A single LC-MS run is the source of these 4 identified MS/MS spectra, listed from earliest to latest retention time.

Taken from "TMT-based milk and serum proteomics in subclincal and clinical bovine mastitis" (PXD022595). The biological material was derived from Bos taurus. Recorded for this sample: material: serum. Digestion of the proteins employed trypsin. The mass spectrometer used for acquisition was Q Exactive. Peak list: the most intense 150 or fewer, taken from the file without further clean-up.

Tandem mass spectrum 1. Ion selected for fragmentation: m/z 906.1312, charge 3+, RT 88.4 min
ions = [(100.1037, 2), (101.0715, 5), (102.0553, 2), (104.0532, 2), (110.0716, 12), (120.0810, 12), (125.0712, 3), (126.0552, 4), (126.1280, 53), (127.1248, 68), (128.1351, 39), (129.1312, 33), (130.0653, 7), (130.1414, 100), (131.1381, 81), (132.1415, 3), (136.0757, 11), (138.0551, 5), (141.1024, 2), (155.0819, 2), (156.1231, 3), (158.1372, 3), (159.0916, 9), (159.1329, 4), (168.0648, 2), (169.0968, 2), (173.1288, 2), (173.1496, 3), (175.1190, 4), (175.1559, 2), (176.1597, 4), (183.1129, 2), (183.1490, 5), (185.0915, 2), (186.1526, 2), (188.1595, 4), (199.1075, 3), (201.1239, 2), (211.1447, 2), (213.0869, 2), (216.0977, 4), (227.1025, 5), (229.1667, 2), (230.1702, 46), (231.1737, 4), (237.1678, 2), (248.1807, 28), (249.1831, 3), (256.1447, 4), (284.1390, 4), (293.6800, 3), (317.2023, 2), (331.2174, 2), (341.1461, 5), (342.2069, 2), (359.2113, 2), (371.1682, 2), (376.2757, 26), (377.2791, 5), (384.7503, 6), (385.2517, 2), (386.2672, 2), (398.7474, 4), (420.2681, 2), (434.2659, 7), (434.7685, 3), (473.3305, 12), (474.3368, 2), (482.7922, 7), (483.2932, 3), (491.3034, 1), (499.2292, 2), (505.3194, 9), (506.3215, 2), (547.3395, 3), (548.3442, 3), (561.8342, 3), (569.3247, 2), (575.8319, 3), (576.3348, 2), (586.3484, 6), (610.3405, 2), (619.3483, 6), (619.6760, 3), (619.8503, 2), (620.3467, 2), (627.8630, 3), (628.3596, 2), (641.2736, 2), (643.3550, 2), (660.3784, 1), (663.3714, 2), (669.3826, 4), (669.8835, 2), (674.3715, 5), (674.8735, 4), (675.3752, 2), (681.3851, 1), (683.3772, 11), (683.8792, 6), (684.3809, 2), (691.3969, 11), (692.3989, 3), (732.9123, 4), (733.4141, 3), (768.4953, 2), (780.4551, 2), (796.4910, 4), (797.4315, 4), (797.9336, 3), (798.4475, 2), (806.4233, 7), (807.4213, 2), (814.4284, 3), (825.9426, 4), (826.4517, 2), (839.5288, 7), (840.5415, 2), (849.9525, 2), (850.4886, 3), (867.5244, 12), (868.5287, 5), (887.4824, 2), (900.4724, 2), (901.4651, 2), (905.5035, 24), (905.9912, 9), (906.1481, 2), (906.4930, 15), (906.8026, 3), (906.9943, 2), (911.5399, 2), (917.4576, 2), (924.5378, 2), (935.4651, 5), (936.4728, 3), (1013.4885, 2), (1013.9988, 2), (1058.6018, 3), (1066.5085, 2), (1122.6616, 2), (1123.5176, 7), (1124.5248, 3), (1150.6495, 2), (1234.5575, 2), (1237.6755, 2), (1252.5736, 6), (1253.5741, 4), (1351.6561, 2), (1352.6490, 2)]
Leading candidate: [TMT6plex]-RAEPLAPWSQVEGMEDWEK[TMT6plex]
Confidence in the match: confident
Mass error: -0.5 ppm | Matched intensity: 67% | Bonds covered: 17 of 18 | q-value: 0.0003 | Observed mass: 2715.372 Da | Residues the ladder does not order: A2-E3
Explained peaks: Imm-Q (101.0715), Imm-E (102.0553), Imm-M (104.0532), tag reporter (126.1280), tag reporter (127.1248), tag reporter (128.1351), tag reporter (129.1312), tag reporter (130.1414), tag reporter (131.1381), tag reporter iso1 (132.1415), Imm-W (159.0916), whole tag (230.1702), whole tag iso1 (231.1737), b(3)^2+ (293.6800), b(4)^2+ (342.2069), internal PWS (371.1682), y(1) (376.2757), y(1) iso1 (377.2791), b(1) (386.2672), b(5)^2+ (398.7474), b(6)^2+ (434.2659), b(6)^2+ iso1 (434.7685), b(7)^2+ (482.7922), b(7)^2+ iso1 (483.2932), internal PWSQ (499.2292), y(2) (505.3194), y(2) iso1 (506.3215), b(3)-NH3 (569.3247), b(8)^2+ (575.8319), b(8)^2+ iso1 (576.3348), b(3) (586.3484), b(9)-H2O^2+ (610.3405), b(9)^2+ (619.3483), b(9)^2+ iso1 (619.8503), b(9)^2+ iso2 (620.3467), y(3)-NH3 (674.3715), y(3)-NH3 iso1 (675.3752), b(10)^2+ (683.3772), b(10)^2+ iso1 (683.8792), b(10)^2+ iso2 (684.3809), y(3) (691.3969), y(3) iso1 (692.3989), b(11)^2+ (732.9123), b(11)^2+ iso1 (733.4141), a(5) (768.4953), b(5) (796.4910), b(12)^2+ (797.4315), b(12)^2+ iso1 (797.9336), y(4) (806.4233), y(4) iso1 (807.4213), b(13)^2+ (825.9426), b(13)^2+ iso1 (826.4517), a(6) (839.5288), b(6) (867.5244), b(6) iso1 (868.5287), y(5)-H2O (917.4576), y(5) (935.4651), y(5) iso1 (936.4728), b(16)^2+ (1013.4885), b(16)^2+ iso1 (1013.9988), y(6) (1066.5085), a(8) (1122.6616), b(8) (1150.6495), y(8)-H2O (1234.5575), y(8) (1252.5736), y(8) iso1 (1253.5741)

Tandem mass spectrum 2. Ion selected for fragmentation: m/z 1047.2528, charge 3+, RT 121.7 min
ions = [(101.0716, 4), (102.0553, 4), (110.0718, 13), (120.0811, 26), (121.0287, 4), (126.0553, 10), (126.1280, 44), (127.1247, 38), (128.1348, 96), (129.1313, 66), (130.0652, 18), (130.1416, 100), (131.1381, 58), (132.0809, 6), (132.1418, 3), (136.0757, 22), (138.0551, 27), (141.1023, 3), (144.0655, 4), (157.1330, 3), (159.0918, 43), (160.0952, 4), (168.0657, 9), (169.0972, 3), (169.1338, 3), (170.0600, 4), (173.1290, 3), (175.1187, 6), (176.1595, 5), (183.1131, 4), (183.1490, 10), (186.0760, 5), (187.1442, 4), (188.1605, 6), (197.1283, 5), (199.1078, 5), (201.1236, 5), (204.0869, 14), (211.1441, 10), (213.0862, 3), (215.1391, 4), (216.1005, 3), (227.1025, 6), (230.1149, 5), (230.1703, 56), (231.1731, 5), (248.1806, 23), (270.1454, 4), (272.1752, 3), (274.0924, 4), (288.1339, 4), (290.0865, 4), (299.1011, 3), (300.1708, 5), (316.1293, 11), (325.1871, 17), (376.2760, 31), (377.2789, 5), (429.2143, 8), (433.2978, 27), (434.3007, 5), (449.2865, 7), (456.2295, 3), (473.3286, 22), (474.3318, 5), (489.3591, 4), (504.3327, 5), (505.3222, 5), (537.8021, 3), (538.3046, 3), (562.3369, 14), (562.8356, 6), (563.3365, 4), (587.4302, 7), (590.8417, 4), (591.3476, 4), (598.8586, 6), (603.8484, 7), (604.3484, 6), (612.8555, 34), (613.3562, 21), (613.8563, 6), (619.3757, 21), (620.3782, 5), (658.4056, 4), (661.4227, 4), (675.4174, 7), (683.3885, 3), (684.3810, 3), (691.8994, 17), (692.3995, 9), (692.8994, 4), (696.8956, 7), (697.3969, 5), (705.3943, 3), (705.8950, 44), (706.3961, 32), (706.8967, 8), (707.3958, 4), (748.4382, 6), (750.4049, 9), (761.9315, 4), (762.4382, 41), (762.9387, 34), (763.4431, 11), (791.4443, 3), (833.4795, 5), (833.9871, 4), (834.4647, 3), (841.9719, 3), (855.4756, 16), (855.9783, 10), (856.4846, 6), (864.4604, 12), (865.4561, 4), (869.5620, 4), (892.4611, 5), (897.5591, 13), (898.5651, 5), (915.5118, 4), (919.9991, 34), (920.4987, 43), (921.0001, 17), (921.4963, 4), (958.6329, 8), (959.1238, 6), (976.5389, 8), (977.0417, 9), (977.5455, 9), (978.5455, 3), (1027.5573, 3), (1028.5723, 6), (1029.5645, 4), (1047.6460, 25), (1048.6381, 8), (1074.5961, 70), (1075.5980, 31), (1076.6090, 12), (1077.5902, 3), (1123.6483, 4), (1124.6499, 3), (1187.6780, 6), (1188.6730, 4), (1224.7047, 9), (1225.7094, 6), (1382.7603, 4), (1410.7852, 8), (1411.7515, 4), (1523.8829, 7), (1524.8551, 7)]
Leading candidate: [TMT6plex]-K[TMT6plex]YFPETWIWELIPLDMWGK[TMT6plex]
Confidence in the match: confident
Mass error: +4.5 ppm | Matched intensity: 67% | Bonds covered: 12 of 18 | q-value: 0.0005 | Observed mass: 3138.737 Da | Residues the ladder does not order: Y2-F3, P4-E5, I12-M16
Explained peaks: Imm-E (102.0553), Imm-F (120.0811), tag reporter (126.1280), tag reporter (127.1247), tag reporter (128.1348), tag reporter (129.1313), tag reporter (130.1416), tag reporter (131.1381), tag reporter iso1 (132.1418), Imm-Y (136.0757), Imm-W (159.0918), Imm-W iso1 (160.0952), internal IP-CO (183.1490), internal PE-CO (199.1078), internal IP (211.1441), internal PE (227.1025), whole tag (230.1703), whole tag iso1 (231.1731), internal WI-CO (272.1752), internal TW (288.1339), internal WI (300.1708), internal WE (316.1293), y(1) (376.2760), y(1) iso1 (377.2789), internal IWE (429.2143), y(2) (433.2978), y(2) iso1 (434.3007), b(3)^2+ (449.2865), b(5)^2+ (562.3369), b(5)^2+ iso1 (562.8356), b(5)^2+ iso2 (563.3365), b(1) (587.4302), b(6)-H2O^2+ (603.8484), b(6)-H2O^2+ iso1 (604.3484), b(6)^2+ (612.8555), b(6)^2+ iso1 (613.3562), b(6)^2+ iso2 (613.8563), y(3) (619.3757), y(3) iso1 (620.3782), b(7)-H2O^2+ (696.8956), b(7)-H2O^2+ iso1 (697.3969), b(7)^2+ (705.8950), b(7)^2+ iso1 (706.3961), b(7)^2+ iso2 (706.8967), b(7)^2+ iso3 (707.3958), b(8)^2+ (762.4382), b(8)^2+ iso1 (762.9387), b(8)^2+ iso2 (763.4431), b(9)^2+ (855.4756), b(9)^2+ iso1 (855.9783), b(9)^2+ iso2 (856.4846), a(3) (869.5620), b(3) (897.5591), b(3) iso1 (898.5651), b(10)^2+ (919.9991), b(10)^2+ iso1 (920.4987), b(10)^2+ iso2 (921.0001), b(10)^2+ iso3 (921.4963), b(11)^2+ (976.5389), b(11)^2+ iso1 (977.0417), b(11)^2+ iso2 (977.5455), b(5) (1123.6483), b(5) iso1 (1124.6499), b(6) (1224.7047), b(6) iso1 (1225.7094), b(7) (1410.7852), b(8) (1523.8829)

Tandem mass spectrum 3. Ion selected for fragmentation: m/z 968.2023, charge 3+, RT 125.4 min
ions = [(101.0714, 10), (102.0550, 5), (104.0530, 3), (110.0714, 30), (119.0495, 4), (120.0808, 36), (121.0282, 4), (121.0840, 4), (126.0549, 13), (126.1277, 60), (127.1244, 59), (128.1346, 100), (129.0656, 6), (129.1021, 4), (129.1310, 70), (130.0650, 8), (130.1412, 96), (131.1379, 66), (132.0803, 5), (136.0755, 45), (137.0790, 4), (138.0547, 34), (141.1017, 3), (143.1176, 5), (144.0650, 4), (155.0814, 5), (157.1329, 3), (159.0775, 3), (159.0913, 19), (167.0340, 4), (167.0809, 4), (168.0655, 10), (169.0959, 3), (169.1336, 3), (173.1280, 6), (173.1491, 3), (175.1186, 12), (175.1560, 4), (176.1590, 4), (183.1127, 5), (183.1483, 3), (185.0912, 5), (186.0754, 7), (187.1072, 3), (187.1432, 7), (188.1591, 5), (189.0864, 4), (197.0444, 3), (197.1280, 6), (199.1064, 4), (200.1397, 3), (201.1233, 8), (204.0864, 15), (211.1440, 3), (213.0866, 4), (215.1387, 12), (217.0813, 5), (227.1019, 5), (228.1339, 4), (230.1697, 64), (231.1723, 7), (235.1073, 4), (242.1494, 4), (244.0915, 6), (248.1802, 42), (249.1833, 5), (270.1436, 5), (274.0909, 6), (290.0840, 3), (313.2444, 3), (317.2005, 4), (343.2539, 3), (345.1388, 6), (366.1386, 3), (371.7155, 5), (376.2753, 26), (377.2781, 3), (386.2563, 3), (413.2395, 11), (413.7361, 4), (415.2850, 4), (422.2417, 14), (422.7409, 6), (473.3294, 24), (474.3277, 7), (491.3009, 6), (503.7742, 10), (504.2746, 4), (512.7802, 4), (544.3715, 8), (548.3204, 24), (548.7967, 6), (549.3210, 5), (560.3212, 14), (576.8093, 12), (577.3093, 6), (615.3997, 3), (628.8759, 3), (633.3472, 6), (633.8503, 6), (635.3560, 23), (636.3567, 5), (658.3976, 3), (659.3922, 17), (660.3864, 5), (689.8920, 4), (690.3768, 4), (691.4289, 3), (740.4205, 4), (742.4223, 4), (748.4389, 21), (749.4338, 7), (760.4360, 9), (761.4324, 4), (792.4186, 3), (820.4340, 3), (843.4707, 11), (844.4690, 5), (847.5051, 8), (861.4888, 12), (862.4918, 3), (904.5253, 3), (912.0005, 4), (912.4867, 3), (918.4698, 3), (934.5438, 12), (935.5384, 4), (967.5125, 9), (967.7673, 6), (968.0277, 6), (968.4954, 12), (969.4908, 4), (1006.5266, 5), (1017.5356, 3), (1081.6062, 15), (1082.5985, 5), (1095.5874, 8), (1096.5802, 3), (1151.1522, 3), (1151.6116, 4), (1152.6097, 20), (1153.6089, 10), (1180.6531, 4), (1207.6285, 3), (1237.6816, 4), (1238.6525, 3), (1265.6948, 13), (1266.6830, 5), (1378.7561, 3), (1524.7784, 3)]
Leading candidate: [TMT6plex]-STAAVTTYAGIITDQVFSVLSGK[TMT6plex]D
Confidence in the match: confident
Mass error: +3.8 ppm | Matched intensity: 56% | Bonds covered: 16 of 23 | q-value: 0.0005 | Observed mass: 2901.585 Da | Residues the ladder does not order: T2-A4, Y8-A9, T13-V16, K23-D24
Explained peaks: Imm-Q (101.0714), Imm-F (120.0808), Imm-F iso1 (121.0840), tag reporter (126.1277), tag reporter (127.1244), tag reporter (128.1346), tag reporter (129.1310), tag reporter (130.1412), tag reporter (131.1379), Imm-Y (136.0755), Imm-Y iso1 (137.0790), whole tag (230.1697), whole tag iso1 (231.1723), internal AAV (242.1494), b(1) (317.2005), internal TDQ (345.1388), y(2) (491.3009), y(3) (548.3204), y(3) iso1 (549.3210), b(4) (560.3212), internal LSGK[TMT6plex] (615.3997), y(4) (635.3560), y(4) iso1 (636.3567), b(5) (659.3922), b(6)-H2O (742.4223), y(5) (748.4389), b(6) (760.4360), b(6) iso1 (761.4324), b(7)-H2O (843.4707), b(7)-H2O iso1 (844.4690), y(6) (847.5051), b(7) (861.4888), b(7) iso1 (862.4918), y(7) (934.5438), b(8)-H2O (1006.5266), y(8) (1081.6062), b(9) (1095.5874), b(10) (1152.6097), b(10) iso1 (1153.6089), b(11) (1265.6948), b(12) (1378.7561)

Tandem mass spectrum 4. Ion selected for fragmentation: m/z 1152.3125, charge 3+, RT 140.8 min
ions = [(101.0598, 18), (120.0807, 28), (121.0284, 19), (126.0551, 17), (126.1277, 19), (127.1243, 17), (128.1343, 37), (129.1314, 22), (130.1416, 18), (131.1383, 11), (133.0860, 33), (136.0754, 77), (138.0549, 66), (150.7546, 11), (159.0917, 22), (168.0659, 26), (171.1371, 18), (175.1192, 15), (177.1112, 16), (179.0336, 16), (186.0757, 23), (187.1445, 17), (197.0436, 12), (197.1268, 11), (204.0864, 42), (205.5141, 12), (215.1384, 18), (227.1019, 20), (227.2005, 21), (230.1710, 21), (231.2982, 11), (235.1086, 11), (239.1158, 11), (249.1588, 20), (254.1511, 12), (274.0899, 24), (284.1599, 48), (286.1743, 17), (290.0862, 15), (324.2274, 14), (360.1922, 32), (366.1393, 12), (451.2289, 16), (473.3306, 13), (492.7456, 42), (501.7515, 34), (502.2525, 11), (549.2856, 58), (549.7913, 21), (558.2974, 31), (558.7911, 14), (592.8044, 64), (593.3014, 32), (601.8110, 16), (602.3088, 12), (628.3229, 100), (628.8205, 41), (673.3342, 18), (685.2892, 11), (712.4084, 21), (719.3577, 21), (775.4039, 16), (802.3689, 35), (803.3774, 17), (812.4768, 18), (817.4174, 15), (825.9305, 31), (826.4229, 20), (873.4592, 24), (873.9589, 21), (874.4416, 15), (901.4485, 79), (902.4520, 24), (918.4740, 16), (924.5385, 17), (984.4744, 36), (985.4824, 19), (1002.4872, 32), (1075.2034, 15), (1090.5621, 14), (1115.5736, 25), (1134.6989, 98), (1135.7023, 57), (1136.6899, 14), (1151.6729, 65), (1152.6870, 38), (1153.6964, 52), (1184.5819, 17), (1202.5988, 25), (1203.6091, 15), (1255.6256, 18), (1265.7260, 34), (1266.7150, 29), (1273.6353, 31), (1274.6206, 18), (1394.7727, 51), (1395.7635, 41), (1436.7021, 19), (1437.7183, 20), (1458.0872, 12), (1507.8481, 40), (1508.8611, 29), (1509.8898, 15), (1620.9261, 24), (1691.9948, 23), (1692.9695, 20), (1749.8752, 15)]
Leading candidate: [TMT6plex]-GGVDDEVTLSAYITIALLEMPLLVTHSIVR
Confidence in the match: confident
Mass error: +4.7 ppm | Matched intensity: 38% | Bonds covered: 18 of 29 | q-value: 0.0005 | Observed mass: 3453.916 Da | Residues the ladder does not order: G1-D4, I13-I15, P21-L22, L23-V24, T25-V29
Explained peaks: tag reporter (126.1277), tag reporter (127.1243), tag reporter (128.1343), tag reporter (129.1314), tag reporter (130.1416), tag reporter (131.1383), Imm-Y (136.0754), y(1) (175.1192), internal TIA (286.1743), internal PLL (324.2274), b(4) (558.2974), b(5) (673.3342), y(6) (712.4084), b(6) (802.3689), b(6) iso1 (803.3774), b(7) (901.4485), b(7) iso1 (902.4520), y(8) (924.5385), b(8)-H2O (984.4744), b(8)-H2O iso1 (985.4824), b(8) (1002.4872), b(9) (1115.5736), y(10) (1134.6989), y(10) iso1 (1135.7023), b(10)-H2O (1184.5819), b(10) (1202.5988), b(10) iso1 (1203.6091), b(11)-H2O (1255.6256), y(11) (1265.7260), b(11) (1273.6353), y(12) (1394.7727), b(12) (1436.7021), y(13) (1507.8481), y(13) iso1 (1508.8611), y(14) (1620.9261), y(15) (1691.9948)